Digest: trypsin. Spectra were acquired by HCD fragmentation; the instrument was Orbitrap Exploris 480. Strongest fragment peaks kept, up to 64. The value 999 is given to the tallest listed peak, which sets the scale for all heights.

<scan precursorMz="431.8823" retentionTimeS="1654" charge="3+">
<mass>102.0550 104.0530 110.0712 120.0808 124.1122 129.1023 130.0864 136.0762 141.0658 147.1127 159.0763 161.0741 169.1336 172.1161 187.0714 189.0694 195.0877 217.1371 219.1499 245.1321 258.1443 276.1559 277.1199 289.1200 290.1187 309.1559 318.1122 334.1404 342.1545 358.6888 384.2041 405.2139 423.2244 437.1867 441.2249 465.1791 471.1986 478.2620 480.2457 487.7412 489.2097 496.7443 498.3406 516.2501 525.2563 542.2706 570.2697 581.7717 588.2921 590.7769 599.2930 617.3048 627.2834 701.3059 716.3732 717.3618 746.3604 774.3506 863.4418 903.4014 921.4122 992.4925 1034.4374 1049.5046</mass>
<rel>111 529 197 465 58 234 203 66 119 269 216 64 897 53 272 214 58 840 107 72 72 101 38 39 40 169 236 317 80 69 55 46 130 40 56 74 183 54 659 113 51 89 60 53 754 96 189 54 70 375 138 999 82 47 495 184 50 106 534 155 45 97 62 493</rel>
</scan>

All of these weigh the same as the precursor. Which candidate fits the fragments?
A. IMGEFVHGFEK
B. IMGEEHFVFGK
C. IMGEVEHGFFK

Result: A, IMGEFVHGFEK.

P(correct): 0.99
Ions assigned: 102.0550 = E immonium, 104.0530 = M immonium, 110.0712 = H immonium, 120.0808 = F immonium, 129.1023 = y1-H2O, 130.0864 = y1-NH3, 147.1127 = y1, 159.0763 = internal-GE-CO, 161.0741 = internal-MG-CO, 187.0714 = internal-GE, 189.0694 = internal-MG, 195.0877 = internal-HG, 217.1371 = a2, 245.1321 = b2, 258.1443 = y2-H2O, 276.1559 = y2, 277.1199 = internal-EF, 309.1559 = y5(2+), 318.1122 = internal-MGE, 334.1404 = internal-GEF, 342.1545 = internal-HGF, 358.6888 = y6(2+), 384.2041 = internal-FVH, 405.2139 = y3-H2O, 423.2244 = y3, 441.2249 = internal-FVHG, 465.1791 = internal-MGEF, 471.1986 = internal-HGFE, 480.2457 = y4, 487.7412 = y8-H2O(2+), 496.7443 = y8(2+), 516.2501 = y9-H2O(2+), 525.2563 = y9(2+), 581.7717 = y10-H2O(2+), 590.7769 = y10(2+), 599.2930 = y5-H2O, 617.3048 = y5, 716.3732 = y6, 863.4418 = y7, 992.4925 = y8, 1049.5046 = y9